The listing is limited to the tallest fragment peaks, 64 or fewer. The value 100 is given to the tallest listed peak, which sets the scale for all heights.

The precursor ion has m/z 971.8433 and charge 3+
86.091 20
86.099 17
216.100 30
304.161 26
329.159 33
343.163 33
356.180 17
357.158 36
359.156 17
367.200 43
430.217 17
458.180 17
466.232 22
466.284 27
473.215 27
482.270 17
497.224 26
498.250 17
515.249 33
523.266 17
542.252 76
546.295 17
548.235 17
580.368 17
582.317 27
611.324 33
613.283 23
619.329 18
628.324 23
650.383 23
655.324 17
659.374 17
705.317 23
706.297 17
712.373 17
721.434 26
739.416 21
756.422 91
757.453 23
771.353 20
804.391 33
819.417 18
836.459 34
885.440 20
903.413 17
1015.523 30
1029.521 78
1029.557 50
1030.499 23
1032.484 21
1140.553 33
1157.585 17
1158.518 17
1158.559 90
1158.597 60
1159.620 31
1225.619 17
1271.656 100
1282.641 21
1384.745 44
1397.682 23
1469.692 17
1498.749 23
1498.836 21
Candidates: {"ADLNTITESSAALQNLIEGSEPILEER": "fairly confident, 90%"}
Elemental formula: C123H205N33O48
Calculated mass: 2912.4615 Da
Mass error: +16.0 ppm
Bonds covered: 12 of 26
Taxon: Homo sapiens
Measured neutral mass: 2912.508 Da
Residues the ladder does not order: A1-T5, T7-S10, A11-Q14, G19-E21, L24-E25, E26-R27
Interpreted peaks: imm. L/I (86.099); y2 (304.161); internal-DLN (343.163); b5 (515.249); y4 (546.295); internal-PILEE (582.317); b6 (628.324); y5 (659.374); y6 (756.422); y9 (1029.521); b10 (1032.484); y10-H2O (1140.553); y10 (1158.559); y11 (1271.656); y12 (1384.745); b14-H2O (1397.682); y13 (1498.749)

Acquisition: Taxonomy: Homo sapiens. Proteolysis: trypsin. Analysis was carried out on TripleTOF 5600.